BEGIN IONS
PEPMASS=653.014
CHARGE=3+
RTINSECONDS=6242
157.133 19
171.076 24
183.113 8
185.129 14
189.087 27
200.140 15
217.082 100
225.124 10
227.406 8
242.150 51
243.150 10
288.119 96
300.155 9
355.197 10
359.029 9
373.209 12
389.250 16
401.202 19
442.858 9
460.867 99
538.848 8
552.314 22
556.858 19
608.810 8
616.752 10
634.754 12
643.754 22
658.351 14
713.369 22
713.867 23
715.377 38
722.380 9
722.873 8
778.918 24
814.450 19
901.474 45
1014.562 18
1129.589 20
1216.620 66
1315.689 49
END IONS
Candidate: TDAILQVSDLSVYYNKK (confidence 99%)
Calculated mass: 1956.0204 Da
Explained intensity: 72%
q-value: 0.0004
From protein: Phosphate import ATP-binding protein PstB 1 (pstB1, P63373)
Protein positions: 2-18
Taxon: Streptococcus pneumoniae
Precursor neutral mass: 1956.020 Da
Residues the ladder does not order: T1-D2, N15-K17
Peak annotations: int. AI-28 = 157.133, int. AI = 185.129, a2 = 189.087, b2 = 217.082, int. LQ = 242.150, b3 = 288.119, int. DAI = 300.155, a4 = 373.209, y3 = 389.250, b4 = 401.202, y4 = 552.314, y10^2 = 608.810, y11^2 = 658.351, y12-18^2 = 713.369, y12-17^2 = 713.867, y5 = 715.377, y12^2 = 722.380, y13^2 = 778.918, y6 = 814.450, y7 = 901.474, y8 = 1014.562, y9 = 1129.589, y10 = 1216.620, y11 = 1315.689

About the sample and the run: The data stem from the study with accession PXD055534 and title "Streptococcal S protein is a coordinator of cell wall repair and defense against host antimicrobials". The sample comes from Streptococcus pneumoniae D39. Cells grown in C+Y to OD600 0.2, detergent lysis and sonication, GFP-Trap pull-down; on-bead miST digestion (deoxycholate, chloroacetamide, Trypsin/LysC), SCX desalting; LC-MS/MS on Orbitrap Exploris 480. The sample: strain: D39; material: cell lysate; medium: C+Y medium; time: exponential phase (OD600 0.2); extract: GFP-Trap pull-down. Cleavage enzyme: trypsin. Instrument of acquisition: Orbitrap Exploris 480.